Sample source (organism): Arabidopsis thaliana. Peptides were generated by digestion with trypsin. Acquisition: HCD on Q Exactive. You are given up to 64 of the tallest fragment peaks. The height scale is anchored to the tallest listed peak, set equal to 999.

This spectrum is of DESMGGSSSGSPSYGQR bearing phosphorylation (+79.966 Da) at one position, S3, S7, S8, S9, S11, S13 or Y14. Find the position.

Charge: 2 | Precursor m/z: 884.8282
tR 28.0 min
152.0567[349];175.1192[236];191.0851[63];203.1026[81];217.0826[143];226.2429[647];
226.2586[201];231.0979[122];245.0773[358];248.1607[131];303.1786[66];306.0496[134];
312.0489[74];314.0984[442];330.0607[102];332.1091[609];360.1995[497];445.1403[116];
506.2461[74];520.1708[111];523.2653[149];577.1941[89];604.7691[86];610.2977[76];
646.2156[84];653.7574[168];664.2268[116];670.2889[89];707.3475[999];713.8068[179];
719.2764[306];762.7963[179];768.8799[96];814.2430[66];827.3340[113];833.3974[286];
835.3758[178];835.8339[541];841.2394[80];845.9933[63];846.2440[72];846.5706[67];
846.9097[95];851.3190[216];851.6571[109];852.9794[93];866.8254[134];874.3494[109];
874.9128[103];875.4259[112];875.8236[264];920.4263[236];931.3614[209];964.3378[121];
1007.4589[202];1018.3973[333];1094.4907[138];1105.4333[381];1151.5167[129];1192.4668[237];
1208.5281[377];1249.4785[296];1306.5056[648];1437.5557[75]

What is seen for y7 at 874.3494 and y8 at 931.3614 fits S11 and does not fit S9. Supporting ion data: y5 at 610.2977 and y6 at 707.3475. Fit: S11, not S13. The modification must be on S11, not on S8, to fit y7 at 874.3494, y8 at 931.3614 and y9 at 1018.3973. Site = S11; peptide = DESMGGSSSGS[Phospho]PSYGQR.

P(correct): 99%
Fragment assignments: y1 175.1192, a2 217.0826, b2 245.0773, y2 303.1786, b3-H2O 314.0984, b3 332.1091, y3 360.1995, b4-H2O 445.1403, b5 520.1708, y4 523.2653, b6 577.1941, y13-H3PO4^2+ 604.7691, y5 610.2977, b7-H2O 646.2156, y13^2+ 653.7574, b7 664.2268, y14-H3PO4^2+ 670.2889, y6 707.3475, y15-H3PO4^2+ 713.8068, y14^2+ 719.2764, y15^2+ 762.7963, y8-H3PO4 833.3974, precursor-H3PO4^2+ 835.8339, y7 874.3494, precursor-H2O^2+ 875.8236, y9-H3PO4 920.4263, y8 931.3614, b11-H3PO4 964.3378, y10-H3PO4 1007.4589, y9 1018.3973, y11-H3PO4 1094.4907, y10 1105.4333, y12-H3PO4 1151.5167, y11 1192.4668, y13-H3PO4 1208.5281, y12 1249.4785, y13 1306.5056, y14 1437.5557